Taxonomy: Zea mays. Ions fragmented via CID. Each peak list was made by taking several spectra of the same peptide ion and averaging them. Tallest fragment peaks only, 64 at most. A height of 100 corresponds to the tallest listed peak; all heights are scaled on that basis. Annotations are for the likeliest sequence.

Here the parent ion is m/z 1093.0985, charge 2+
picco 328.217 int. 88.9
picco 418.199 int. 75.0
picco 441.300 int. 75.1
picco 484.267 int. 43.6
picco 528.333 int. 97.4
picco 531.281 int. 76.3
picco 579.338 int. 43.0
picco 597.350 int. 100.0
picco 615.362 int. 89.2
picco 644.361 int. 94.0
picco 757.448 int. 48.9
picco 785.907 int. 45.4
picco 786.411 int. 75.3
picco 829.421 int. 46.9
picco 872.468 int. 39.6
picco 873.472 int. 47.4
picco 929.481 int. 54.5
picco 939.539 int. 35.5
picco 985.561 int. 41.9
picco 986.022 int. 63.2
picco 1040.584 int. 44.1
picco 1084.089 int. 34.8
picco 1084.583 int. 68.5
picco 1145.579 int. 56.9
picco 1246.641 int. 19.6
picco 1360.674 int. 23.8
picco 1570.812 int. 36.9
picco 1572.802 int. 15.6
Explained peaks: 418.199 [y3+ +QDR] | 531.281 [y4+ +L] | 644.361 [y5+ +L] | 757.448 [y6+ +I] | 872.468 [y7+ +D] | 985.561 [y8+ +L] | 1145.579 [y9+ +C[+57.0215]] | 1246.641 [y10+ +T] | 1360.674 [y11+ +N] | 1570.812 [y13+ +PL] | 785.907 [y13++] | 829.421 [y14++ +S] | 929.481 [y16++ +LS] | 986.022 [y17++ +L] | 328.217 [b3+ +TLL] | 441.300 [b4+ +L] | 528.333 [b5+ +S] | 615.362 [b6+ +S] | 939.539 [b9+ +PLN] | 1040.584 [b10+ +T] | 597.350 [b6-H2O+] | 1084.089 [prec-H2O++] | 1084.583 [prec-NH3++] | 786.411 [y13++ M+1]
Candidate: TLLLSSPLNTC[+57.0215]LDILLQDR (99%)
Calculated mass: 2184.1824 Da | Cleavages seen: 14 of 18